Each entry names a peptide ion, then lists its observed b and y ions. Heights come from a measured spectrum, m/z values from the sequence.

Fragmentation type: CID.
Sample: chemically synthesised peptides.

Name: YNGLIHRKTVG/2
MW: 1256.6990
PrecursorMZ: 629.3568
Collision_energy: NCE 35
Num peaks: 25
278.11 50 b2
280.68 6 y5^2
335.14 156 b3
349.21 13 y6^2
404.25 69 y4
405.75 30 y7^2
427.74 21 b7^2
448.22 84 b4
462.29 39 y8^2
490.80 321 y9^2
491.78 273 b8^2
542.31 433 b9^2
547.83 126 y10^2
560.35 299 y5
561.30 120 b5
591.84 999 b10^2
697.41 593 y6
698.36 242 b6
810.49 423 y7
854.46 100 b7
923.58 34 y8
980.60 137 y9
982.56 108 b8
1083.61 16 b9
1094.64 11 y10

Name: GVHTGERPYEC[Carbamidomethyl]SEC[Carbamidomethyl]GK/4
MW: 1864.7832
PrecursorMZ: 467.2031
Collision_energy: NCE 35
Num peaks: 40
147.11 10 y1
157.10 5 b2
182.59 4 y3^2
198.11 1 b4^2
204.13 26 y2
226.62 4 b5^2
247.11 26 y4^2
290.62 142 y5^2
291.14 142 b6^2
294.16 14 b3
364.16 334 y3
369.19 47 b7^2
370.64 257 y6^2
376.18 310 b10^3
395.20 5 b4
417.71 23 b8^2
429.52 909 b11^3
452.23 32 b5
458.53 794 b12^3
472.20 5 y11^3
493.21 545 y4
499.25 134 b9^2
501.55 87 b13^3
516.69 6 y8^2
524.89 6 y13^3
563.77 999 b10^2
565.22 96 y9^2
570.57 40 y14^3
580.24 743 y5
581.27 204 b6
603.59 4 y15^3
643.78 489 b11^2
687.30 132 b12^2
707.79 4 y11^2
737.37 5 b7
740.27 117 y6
751.82 28 b13^2
786.82 1 y13^2
834.42 1 b8
869.31 2 y7

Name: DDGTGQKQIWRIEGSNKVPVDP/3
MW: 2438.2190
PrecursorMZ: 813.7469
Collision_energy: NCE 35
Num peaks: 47
231.06 7 b2
231.10 7 y2
330.17 57 y3
389.13 4 b4
427.22 178 y4
428.23 36 y8^2
472.23 2 b9^2
521.26 5 y10^2
526.29 15 y5
565.27 8 b10^2
574.21 12 b6
577.81 3 y11^2
643.32 28 b11^2
654.38 12 y6
655.86 14 y12^2
699.86 59 b12^2
702.31 16 b7
748.90 44 y13^2
764.38 72 b13^2
768.43 18 y7
792.89 34 b14^2
805.44 23 y14^2
830.36 8 b8
836.41 18 b15^2
855.46 4 y8
869.47 36 y15^2
893.43 57 b16^2
912.48 43 y9
933.52 24 y16^2
943.45 24 b9
957.48 238 b17^2
1007.01 999 b18^2
1026.06 14 y18^2
1041.52 54 y10
1055.54 337 b19^2
1076.58 6 y19^2
1105.07 211 b20^2
1105.09 211 y20^2
1129.53 14 b10
1154.61 23 y11
1162.59 201 b21^2
1162.60 201 y21^2
1285.63 3 b11
1310.71 2 y12
1398.71 1 b12
1527.76 12 b13
1785.85 1 b16

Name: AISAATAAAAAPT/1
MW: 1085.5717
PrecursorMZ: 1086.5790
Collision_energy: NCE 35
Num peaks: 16
359.19 1 y4
414.23 1 b5
501.27 1 y6
515.28 1 b6
572.30 2 y7
586.32 7 b7
657.36 23 b8
673.35 2 y8
728.39 79 b9
744.39 1 y9
799.43 262 b10
815.43 3 y10
870.47 999 b11
902.46 1 y11
967.52 69 b12
1015.54 1 y12

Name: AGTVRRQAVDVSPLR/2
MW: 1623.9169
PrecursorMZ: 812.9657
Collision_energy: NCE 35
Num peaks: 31
288.20 4 y2
329.18 3 b4
385.23 42 b7^2
385.26 42 y3
393.23 3 y7^2
470.28 5 b9^2
472.29 38 y4
485.28 51 b5
527.79 247 b10^2
571.36 999 y5
577.33 21 b11^2
620.84 34 b12^2
641.38 62 b6
669.37 57 b13^2
686.38 52 y6
698.41 35 y12^2
725.91 290 b14^2
748.94 27 y13^2
769.44 76 b7
777.45 79 y14^2
785.45 59 y7
840.48 5 b8
856.49 28 y8
939.55 40 b9
984.55 54 y9
1054.58 508 b10
1140.65 34 y10
1153.64 24 b11
1240.68 1 b12
1337.73 4 b13
1450.81 16 b14

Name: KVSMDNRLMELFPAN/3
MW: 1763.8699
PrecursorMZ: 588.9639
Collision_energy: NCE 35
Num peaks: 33
204.10 8 y2
228.17 10 b2
281.14 2 b5^2
301.15 198 y3
315.20 3 b3
338.16 2 b6^2
416.21 6 b7^2
446.24 5 b4
448.22 45 y4
538.27 33 b9^2
561.27 50 b5
561.30 50 y5
602.79 16 b10^2
602.81 16 y10^2
659.34 172 b11^2
660.32 32 y11^2
675.31 7 b6
690.35 9 y6
725.84 5 y12^2
732.87 847 b12^2
769.36 15 y13^2
781.40 56 b13^2
816.92 999 b14^2
821.39 4 y7
831.41 5 b7
934.47 9 y8
944.50 2 b8
1075.54 1 b9
1090.57 1 y9
1204.58 1 b10
1204.61 1 y10
1317.67 1 b11
1464.73 1 b12

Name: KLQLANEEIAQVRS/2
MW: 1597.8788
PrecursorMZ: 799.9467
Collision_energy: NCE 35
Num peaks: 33
242.19 84 b2
262.15 98 y2
361.22 135 y3
370.24 56 b3
399.23 5 b7^2
463.75 11 b8^2
466.25 58 y8^2
483.33 134 b4
489.28 268 y4
520.29 24 b9^2
523.27 25 y9^2
554.37 190 b5
560.32 579 y5
615.33 18 y11^2
619.84 20 b11^2
668.41 123 b6
669.37 133 b12^2
673.40 501 y6
679.36 72 y12^2
735.90 325 y13^2
747.43 881 b13^2
802.44 62 y7
926.49 165 b8
931.48 353 y8
1039.58 254 b9
1045.53 895 y9
1110.62 143 b10
1116.56 999 y10
1229.65 657 y11
1238.67 164 b11
1337.74 104 b12
1357.71 241 y12
1470.79 191 y13

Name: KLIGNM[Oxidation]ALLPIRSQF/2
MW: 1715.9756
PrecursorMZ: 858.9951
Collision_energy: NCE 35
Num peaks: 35
242.19 1 b2
294.14 2 y2
355.27 26 b3
381.18 6 y3
412.29 13 b4
429.25 4 b8^2
487.30 3 y8^2
526.33 12 b5
534.32 4 b10^2
537.28 105 y4
596.33 4 y10^2
650.36 22 y5
653.35 4 y11^2
668.91 50 b12^2
673.37 20 b6
712.43 74 b13^2
738.41 29 y13^2
744.41 81 b7
747.41 999 y6
776.46 181 b14^2
794.95 92 y14^2
860.50 27 y7
970.58 342 b9
973.58 108 y8
1044.62 113 y9
1067.63 5 b10
1180.71 48 b11
1191.66 38 y10
1305.70 23 y11
1336.81 8 b12
1362.72 113 y12
1423.85 5 b13
1475.80 42 y13
1551.90 1 b14
1588.89 15 y14

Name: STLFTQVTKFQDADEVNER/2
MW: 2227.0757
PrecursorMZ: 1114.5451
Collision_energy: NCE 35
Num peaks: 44
418.20 69 y3
449.24 17 b4
517.27 146 y4
538.24 1 y9^2
550.29 23 b5
577.32 12 b10^2
641.35 6 b11^2
646.32 630 y5
675.82 17 y11^2
678.35 31 b6
726.34 21 y12^2
734.38 4 b13^2
761.34 115 y6
775.88 16 y13^2
777.41 90 b7
832.38 750 y7
839.91 21 y14^2
856.41 8 b15^2
878.46 64 b8
890.43 148 y15^2
905.95 12 b16^2
947.41 202 y8
962.97 5 b17^2
963.96 171 y16^2
1006.56 40 b9
1020.51 124 y17^2
1027.49 9 b18^2
1071.03 32 y18^2
1075.47 278 y9
1153.63 180 b10
1222.53 999 y10
1281.68 105 b11
1350.63 405 y11
1396.71 423 b12
1451.68 832 y12
1467.75 36 b13
1550.74 279 y13
1582.77 253 b14
1678.80 70 y14
1711.82 58 b15
1779.85 94 y15
1810.89 49 b16
1924.93 11 b17
1926.92 17 y16

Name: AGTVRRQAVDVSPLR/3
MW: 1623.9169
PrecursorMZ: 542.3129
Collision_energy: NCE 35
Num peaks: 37
175.12 127 y1
193.13 8 y3^2
230.11 12 b3
243.15 3 b5^2
286.18 26 y5^2
288.20 11 y2
321.20 89 b6^2
329.18 17 b4
343.70 9 y6^2
385.23 154 b7^2
385.26 154 y3
393.23 10 y7^2
420.74 59 b8^2
470.28 54 b9^2
472.29 222 y4
485.28 54 b5
492.78 77 y9^2
527.79 679 b10^2
571.36 999 y5
577.33 103 b11^2
620.84 484 b12^2
641.38 43 b6
648.88 7 y11^2
669.37 87 b13^2
686.38 370 y6
698.41 8 y12^2
725.91 456 b14^2
769.44 92 b7
777.45 6 y14^2
785.45 91 y7
840.48 5 b8
856.49 63 y8
939.55 11 b9
984.55 30 y9
1054.58 2 b10
1140.65 1 y10
1153.64 1 b11

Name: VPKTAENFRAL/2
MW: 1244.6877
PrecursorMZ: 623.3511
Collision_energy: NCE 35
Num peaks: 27
197.13 19 b2
203.14 3 y2
249.16 1 b5^2
325.22 77 b3
359.24 22 y3
375.20 1 y6^2
410.72 4 y7^2
426.27 45 b4
444.23 1 b8^2
461.24 5 y8^2
497.31 32 b5
506.31 34 y4
522.29 84 b9^2
525.29 668 y9^2
557.80 86 b10^2
573.82 999 y10^2
620.35 1 y5
626.35 1 b6
740.39 16 b7
749.39 110 y6
820.43 226 y7
887.46 14 b8
921.48 391 y8
1043.56 2 b9
1049.57 118 y9
1114.60 2 b10
1146.63 10 y10

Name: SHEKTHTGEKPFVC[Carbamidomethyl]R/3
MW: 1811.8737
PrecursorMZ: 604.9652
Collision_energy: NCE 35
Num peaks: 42
175.12 14 y1
177.57 2 b3^2
225.10 237 b2
241.62 13 b4^2
291.15 9 y4^2
292.15 18 b5^2
335.15 23 y2
339.67 105 y5^2
354.14 170 b3
360.67 17 b6^2
403.72 49 y6^2
411.20 10 b7^2
434.22 66 y3
468.24 52 y7^2
482.24 52 b4
496.75 91 y8^2
504.23 189 b9^2
547.28 249 y9^2
568.28 933 b10^2
581.29 213 y4
583.28 441 b5
615.81 54 y10^2
616.80 68 b11^2
666.33 171 y11^2
678.34 999 y5
690.34 31 b12^2
720.34 166 b6
730.38 427 y12^2
739.87 130 b13^2
794.90 940 y13^2
806.43 167 y6
819.89 59 b14^2
821.39 104 b7
863.43 23 y14^2
878.41 27 b8
935.48 30 y7
992.50 73 y8
1007.45 63 b9
1093.55 24 y9
1135.55 25 b10
1230.60 8 y10
1232.60 2 b11